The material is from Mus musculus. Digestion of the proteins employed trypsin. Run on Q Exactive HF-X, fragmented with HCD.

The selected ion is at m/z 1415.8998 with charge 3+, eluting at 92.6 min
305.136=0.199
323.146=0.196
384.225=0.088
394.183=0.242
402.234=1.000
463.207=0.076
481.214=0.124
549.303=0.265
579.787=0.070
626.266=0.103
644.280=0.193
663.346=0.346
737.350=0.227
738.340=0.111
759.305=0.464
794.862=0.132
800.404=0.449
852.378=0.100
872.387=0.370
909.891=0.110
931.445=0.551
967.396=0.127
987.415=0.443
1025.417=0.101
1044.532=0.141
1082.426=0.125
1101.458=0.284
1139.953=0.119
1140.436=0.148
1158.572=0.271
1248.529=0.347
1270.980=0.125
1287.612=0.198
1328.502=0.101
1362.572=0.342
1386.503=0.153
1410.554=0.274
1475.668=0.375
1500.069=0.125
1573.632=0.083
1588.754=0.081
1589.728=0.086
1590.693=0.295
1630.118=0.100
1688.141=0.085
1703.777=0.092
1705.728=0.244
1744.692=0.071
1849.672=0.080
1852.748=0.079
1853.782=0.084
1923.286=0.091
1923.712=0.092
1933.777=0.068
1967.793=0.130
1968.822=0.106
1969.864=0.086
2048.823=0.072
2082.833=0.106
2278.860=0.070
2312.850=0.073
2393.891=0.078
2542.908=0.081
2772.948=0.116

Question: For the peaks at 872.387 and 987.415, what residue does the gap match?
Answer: The gap equals 115.028 and corresponds to aspartate (D), which has a residue mass of 115.027.

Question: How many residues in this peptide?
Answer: Residue count: 36.

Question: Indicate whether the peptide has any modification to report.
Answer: No modification to report.

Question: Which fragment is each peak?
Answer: y4 (402.234), y5 +F (549.303), y6 +N (663.346), y7 +H (800.404), y8 +M (931.445), y9 +I (1044.532), y10 +N (1158.572), y10^2 (579.787), y11 +E (1287.612), y12^2 +W (737.350), y13^2 +D (794.862), y14^2 +D (852.378), y15^2 +D (909.891), y16 +D (1933.777), y16^2 (967.396), y17 +D (2048.823), y18^2 +D (1082.426), y19 +D (2278.860), y19^2 (1139.953), y20 +D (2393.891), y21^2 +F (1270.980), y22^2 +D (1328.502), y27^2 (1630.118), b3 +HGQ (323.146), b4 +A (394.183), b5 +S (481.214), b6 +Y (644.280), b7 +D (759.305), b8 +I (872.387), b9 +D (987.415), b10 +N (1101.458), b11 +F (1248.529), b12 +N (1362.572), b13 +I (1475.668), b13^2 (738.340), b14 +D (1590.693), b15 +D (1705.728), b17 +FD (1967.793), b18 +D (2082.833), b20 +DD (2312.850), b22 +DD (2542.908), y4-18 (384.225), b3-18 (305.136), b5-18 (463.207), b6-18 (626.266), b14-17 (1573.632)

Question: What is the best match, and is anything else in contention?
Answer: {"HGQASYDIDNFNIDDFDDDDDDDDWENIMHNFPASK": "almost certain"}

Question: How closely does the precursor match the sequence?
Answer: The computed m/z is 1415.8981; the error is therefore +1.2 ppm.

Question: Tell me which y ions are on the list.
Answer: y4, y5, y6, y7, y8, y9, y10, y11, y12, y13, y14, y15, y16, y17, y18, y19, y20, y21, y22 and y27.

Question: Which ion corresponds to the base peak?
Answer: At m/z 402.234: y4, corresponding to the last 4 residues (PASK), charge 1+.